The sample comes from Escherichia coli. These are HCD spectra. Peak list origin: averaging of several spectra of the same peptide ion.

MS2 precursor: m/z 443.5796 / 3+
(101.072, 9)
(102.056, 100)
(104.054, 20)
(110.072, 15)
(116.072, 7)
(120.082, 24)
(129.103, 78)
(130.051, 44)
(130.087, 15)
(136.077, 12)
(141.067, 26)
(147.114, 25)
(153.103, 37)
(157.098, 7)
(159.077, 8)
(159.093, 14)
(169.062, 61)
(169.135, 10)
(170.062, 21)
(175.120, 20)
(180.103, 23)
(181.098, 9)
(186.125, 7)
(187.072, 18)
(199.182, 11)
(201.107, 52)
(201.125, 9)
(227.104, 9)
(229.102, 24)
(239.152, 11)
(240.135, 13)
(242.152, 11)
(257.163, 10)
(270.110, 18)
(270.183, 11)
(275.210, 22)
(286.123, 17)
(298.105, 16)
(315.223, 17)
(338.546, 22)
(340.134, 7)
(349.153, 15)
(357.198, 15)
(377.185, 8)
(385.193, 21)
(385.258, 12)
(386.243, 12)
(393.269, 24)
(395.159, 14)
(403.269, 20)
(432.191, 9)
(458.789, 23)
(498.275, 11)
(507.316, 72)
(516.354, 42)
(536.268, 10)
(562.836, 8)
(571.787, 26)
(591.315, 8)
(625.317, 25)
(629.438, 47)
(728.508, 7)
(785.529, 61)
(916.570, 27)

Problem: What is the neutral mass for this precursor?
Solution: 1327.717 Da, i.e. (m/z − 1.00728) × 3.

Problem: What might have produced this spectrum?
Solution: EGEPMGVIIQKK [99%]

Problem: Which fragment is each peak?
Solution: 101.072 is imm Q, 102.056 is a1, 104.054 is imm M, 129.103 is y1-H2O, 130.087 is y1-NH3, 147.114 is y1, 157.098 is int. GV, 159.077 is a2, 169.062 is b2-H2O, 187.072 is b2, 201.107 is int. PM-CO, 227.104 is int. EP, 229.102 is int. PM, 242.152 is int. IQ, 257.163 is int. QK, 270.183 is int. GVI, 275.210 is y2, 286.123 is int. PMG, 298.105 is b3-H2O, 315.223 is y5^2, 338.546 is y9^3, 385.193 is int. PMGV, 385.258 is y3-H2O, 386.243 is y3-NH3, 393.269 is y7^2, 395.159 is b4-H2O, 403.269 is y3, 458.789 is y8^2, 498.275 is int. PMGVI, 507.316 is y9^2, 516.354 is y4, 562.836 is y10-H2O^2, 629.438 is y5, 728.508 is y6, 785.529 is y7, 916.570 is y8